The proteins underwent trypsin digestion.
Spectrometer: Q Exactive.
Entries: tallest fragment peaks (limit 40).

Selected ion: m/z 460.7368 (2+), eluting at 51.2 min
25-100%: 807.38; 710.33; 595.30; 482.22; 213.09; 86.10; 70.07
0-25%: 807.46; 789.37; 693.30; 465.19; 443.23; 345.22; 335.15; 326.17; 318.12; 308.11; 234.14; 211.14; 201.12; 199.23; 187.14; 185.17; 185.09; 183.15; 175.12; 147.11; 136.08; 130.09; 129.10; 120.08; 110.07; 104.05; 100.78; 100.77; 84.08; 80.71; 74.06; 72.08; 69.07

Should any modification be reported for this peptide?
Yes, specifically carbamidomethylation on C6.

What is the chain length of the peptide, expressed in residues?
Number of residues: 7.

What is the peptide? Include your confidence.
  IPDIFC[+57.0215]R - high

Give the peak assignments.
- immonium P, 70.07
- immonium L/I, 86.10
- immonium F, 120.08
- y1, 175.12
- a2, 183.15
- int. PD-CO, 185.09
- b2, 211.14
- int. PD, 213.09
- int. FC[+57.0215], 308.11
- y2-NH3, 318.12
- b3, 326.17
- y2, 335.15
- y3-NH3, 465.19
- y3, 482.22
- y4, 595.30
- y5-NH3, 693.30
- y5, 710.33
- y6-H2O, 789.37
- y6, 807.38

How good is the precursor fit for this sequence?
The calculated m/z is 460.7366, so the error is +0.5 ppm.

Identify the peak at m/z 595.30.
The m/z 595.30 peak is y4, meaning the last 4 residues (IFCR), charge 1+.

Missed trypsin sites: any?
Zero.